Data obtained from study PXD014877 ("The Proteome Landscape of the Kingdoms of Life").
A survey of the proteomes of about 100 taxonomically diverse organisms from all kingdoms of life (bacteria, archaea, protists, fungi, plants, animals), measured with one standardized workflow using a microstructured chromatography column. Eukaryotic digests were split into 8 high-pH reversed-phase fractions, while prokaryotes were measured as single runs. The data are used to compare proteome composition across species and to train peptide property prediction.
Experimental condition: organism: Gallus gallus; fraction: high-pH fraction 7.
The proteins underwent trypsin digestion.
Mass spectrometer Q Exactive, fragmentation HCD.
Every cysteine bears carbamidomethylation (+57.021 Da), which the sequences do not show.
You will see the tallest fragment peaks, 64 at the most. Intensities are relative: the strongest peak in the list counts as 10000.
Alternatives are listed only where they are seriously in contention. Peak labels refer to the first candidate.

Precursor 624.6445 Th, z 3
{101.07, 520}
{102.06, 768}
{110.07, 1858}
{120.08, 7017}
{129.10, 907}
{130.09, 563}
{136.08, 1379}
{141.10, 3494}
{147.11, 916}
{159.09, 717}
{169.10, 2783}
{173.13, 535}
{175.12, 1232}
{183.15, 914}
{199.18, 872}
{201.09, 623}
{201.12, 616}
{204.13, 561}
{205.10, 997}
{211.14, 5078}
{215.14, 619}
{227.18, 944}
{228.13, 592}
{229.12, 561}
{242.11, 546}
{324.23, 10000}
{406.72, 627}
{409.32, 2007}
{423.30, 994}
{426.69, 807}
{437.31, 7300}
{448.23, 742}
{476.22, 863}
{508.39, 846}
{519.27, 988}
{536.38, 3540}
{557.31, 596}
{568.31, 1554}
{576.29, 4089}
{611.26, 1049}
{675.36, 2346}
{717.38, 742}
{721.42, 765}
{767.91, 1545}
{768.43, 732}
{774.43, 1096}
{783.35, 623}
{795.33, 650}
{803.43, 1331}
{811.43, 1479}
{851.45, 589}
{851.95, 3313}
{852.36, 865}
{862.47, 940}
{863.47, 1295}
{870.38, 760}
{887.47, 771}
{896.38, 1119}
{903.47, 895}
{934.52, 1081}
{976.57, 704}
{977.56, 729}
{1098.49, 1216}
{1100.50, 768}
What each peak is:
- 175.12: y(1)
- 448.23: y(3)
- 519.27: y(4)
- 576.29: y(5)
- 675.36: y(6)
- 774.43: y(7)
- 903.47: y(8)
- 611.26: b(5)
- 783.35: b(7)
- 870.38: b(8)
- 1098.49: b(10)
- 852.36: b(8)-H2O
- 426.69: b(8)-H2O^2
- 476.22: b(9)-H2O^2
- 102.06: E immonium
- 110.07: H immonium
Peptide: HENMVTASVEVVGAICR
Assignment confidence: 99%
PTMs: only the fixed ones; Chemical formula: C77H130N24O26S2; Share of listed intensity explained: 21%; Organism: Gallus gallus; Precursor neutral mass: 1870.912 Da; Residues whose order the peaks leave open: H1-V5, T6-A7, I15-C16